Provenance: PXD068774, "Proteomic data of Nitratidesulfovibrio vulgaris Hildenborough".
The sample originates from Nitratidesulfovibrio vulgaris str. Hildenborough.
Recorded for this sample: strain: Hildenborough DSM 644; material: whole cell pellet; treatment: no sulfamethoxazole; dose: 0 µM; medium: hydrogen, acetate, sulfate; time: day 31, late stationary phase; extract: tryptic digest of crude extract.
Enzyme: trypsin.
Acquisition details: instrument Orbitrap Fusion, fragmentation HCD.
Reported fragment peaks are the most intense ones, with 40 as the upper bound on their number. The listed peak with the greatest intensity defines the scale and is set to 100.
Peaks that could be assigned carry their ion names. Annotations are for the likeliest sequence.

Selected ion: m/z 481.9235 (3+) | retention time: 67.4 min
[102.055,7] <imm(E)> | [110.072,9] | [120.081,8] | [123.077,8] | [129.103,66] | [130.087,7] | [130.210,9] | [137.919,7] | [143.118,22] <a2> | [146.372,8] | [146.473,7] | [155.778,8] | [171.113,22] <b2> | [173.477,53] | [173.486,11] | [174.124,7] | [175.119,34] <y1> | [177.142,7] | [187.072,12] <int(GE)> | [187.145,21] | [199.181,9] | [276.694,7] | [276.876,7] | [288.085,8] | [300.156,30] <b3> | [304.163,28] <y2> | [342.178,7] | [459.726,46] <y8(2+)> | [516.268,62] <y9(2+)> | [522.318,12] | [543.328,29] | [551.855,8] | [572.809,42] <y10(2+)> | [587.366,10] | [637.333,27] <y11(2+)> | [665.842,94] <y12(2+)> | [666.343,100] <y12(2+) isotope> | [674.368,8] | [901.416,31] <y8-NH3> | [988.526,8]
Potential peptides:
#1 IGELIGGSQREER (high, 99%)
Formula: C59H102N20O22; Calculated monoisotopic mass: 1442.7478 Da; Precursor mass error: +0.6 ppm; Matched intensity: 62%; Backbone bonds with an ion: 7 of 12; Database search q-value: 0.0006; Taxon: Nitratidesulfovibrio vulgaris; Stretches of unproven order: G6-E11